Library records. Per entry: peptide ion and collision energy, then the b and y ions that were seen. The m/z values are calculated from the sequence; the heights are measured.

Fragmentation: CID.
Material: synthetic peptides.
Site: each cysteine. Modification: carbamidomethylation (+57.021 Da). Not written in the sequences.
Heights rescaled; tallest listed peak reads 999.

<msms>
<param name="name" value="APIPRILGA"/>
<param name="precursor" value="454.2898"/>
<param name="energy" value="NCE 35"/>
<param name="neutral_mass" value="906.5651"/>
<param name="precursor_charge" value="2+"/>
<mz>147.076 169.097 260.160 268.171 282.181 313.703 324.713 370.245 373.245 379.234 381.255 409.766 418.771 529.346 535.335 626.398 648.419 739.482 761.503 818.525 836.535</mz>
<intensity>35 118 12 5 177 22 24 168 6 15 101 110 307 23 5 999 40 151 90 18 9</intensity>
<ion>"y2" "b2" "y3" "b5^2" "b3" "y6^2" "b6^2" "y7^2" "y4" "b4" "b7^2" "b8^2" "y8^2" "y5" "b5" "y6" "b6" "y7" "b7" "b8" "y8"</ion>
</msms>

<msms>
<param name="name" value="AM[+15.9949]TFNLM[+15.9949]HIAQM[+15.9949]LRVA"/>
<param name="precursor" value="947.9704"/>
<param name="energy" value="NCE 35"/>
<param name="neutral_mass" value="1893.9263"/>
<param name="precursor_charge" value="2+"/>
<mz>320.127 345.224 458.309 459.266 467.196 546.254 581.239 601.313 605.344 645.802 657.855 694.323 714.876 719.320 733.403 775.862 788.410 804.440 838.934 841.358 853.912 903.447 912.452 917.524 978.417 1054.583 1091.501 1162.538 1201.618 1290.597 1314.702 1428.745 1437.632 1550.716 1575.813 1676.861</mz>
<intensity>19 101 94 26 19 26 13 10 135 18 53 97 72 6 293 63 168 723 239 188 547 999 297 797 99 370 361 154 190 122 130 90 56 110 4 13</intensity>
<ion>"b3" "y3" "y4" "y8^2" "b4" "b9^2" "b5" "y10^2" "y5" "b11^2" "y11^2" "b6" "y12^2" "b12^2" "y6" "b13^2" "y13^2" "y7" "y14^2" "b7" "b14^2" "b15^2" "y15^2" "y8" "b8" "y9" "b9" "b10" "y10" "b11" "y11" "y12" "b12" "b13" "y13" "y14"</ion>
</msms>

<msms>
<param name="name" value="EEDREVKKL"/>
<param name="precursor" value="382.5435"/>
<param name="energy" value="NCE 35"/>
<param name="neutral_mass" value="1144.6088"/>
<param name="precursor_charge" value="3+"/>
<mz>132.102 194.650 244.184 259.092 260.197 308.705 330.135 374.119 379.669 386.756 388.292 444.269 487.360 507.764 508.790 530.221 616.403 659.263 886.427 887.531</mz>
<intensity>35 6 773 34 51 1 34 63 3 161 71 256 21 999 498 7 1 100 5 4</intensity>
<ion>"y1" "y3^2" "y4^2" "b2" "y2" "y5^2" "b5^2" "b3" "b6^2" "y6^2" "y3" "y7^2" "y4" "b8^2" "y8^2" "b4" "y5" "b5" "b7" "y7"</ion>
</msms>

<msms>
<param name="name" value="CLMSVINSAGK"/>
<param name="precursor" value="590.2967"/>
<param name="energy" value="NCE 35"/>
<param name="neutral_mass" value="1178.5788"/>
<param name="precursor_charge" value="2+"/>
<mz>204.134 238.627 274.122 275.171 295.169 362.203 388.219 405.162 453.739 476.246 492.194 510.281 591.263 688.399 704.347 775.431 818.390 905.422 906.471 976.459 1019.555 1033.480</mz>
<intensity>45 1 331 67 1 106 11 378 24 225 79 10 1 207 71 724 28 26 999 32 10 19</intensity>
<ion>"y2" "y5^2" "b2" "y3" "y6^2" "y4" "y8^2" "b3" "y9^2" "y5" "b4" "y10^2" "b5" "y7" "b6" "y8" "b7" "b8" "y9" "b9" "y10" "b10"</ion>
</msms>

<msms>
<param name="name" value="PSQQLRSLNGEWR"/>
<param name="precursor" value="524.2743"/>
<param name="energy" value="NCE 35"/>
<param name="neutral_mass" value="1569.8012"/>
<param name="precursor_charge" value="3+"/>
<mz>175.119 181.103 185.092 245.624 274.135 313.151 331.156 355.701 361.198 387.698 399.217 431.214 441.209 455.759 490.241 509.265 512.780 541.291 547.262 554.293 565.807 605.812 629.836 661.305 693.865 710.394 737.381 774.389 797.426 861.421 910.510</mz>
<intensity>77 12 61 12 13 35 14 84 421 20 35 65 148 85 45 288 333 35 92 38 151 244 295 183 777 30 999 20 11 59 24</intensity>
<ion>"y1" "y2^2" "b2" "y3^2" "y4^2" "b3" "y5^2" "b6^2" "y2" "y6^2" "b7^2" "y7^2" "b4" "b8^2" "y3" "y8^2" "b9^2" "b10^2" "y4" "b5" "y9^2" "b11^2" "y10^2" "y5" "y11^2" "b6" "y12^2" "y6" "b7" "y7" "b8"</ion>
</msms>

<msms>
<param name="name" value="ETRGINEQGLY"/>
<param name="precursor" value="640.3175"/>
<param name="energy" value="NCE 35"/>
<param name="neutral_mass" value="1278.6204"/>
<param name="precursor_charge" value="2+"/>
<mz>182.081 231.098 279.156 295.165 336.177 352.187 387.199 444.220 464.728 480.245 493.239 525.272 549.781 557.304 575.796 609.288 671.347 723.331 800.390 836.415 893.436 928.448 985.470 1049.537 1098.554 1150.585</mz>
<intensity>31 7 1 70 1 55 51 10 34 104 232 46 999 173 12 62 121 94 134 4 37 209 172 17 127 1</intensity>
<ion>"y1" "b2" "b5^2" "y2" "b6^2" "y3" "b3" "b4" "b8^2" "y4" "b9^2" "y9^2" "b10^2" "b5" "y10^2" "y5" "b6" "y6" "b7" "y7" "y8" "b8" "b9" "y9" "b10" "y10"</ion>
</msms>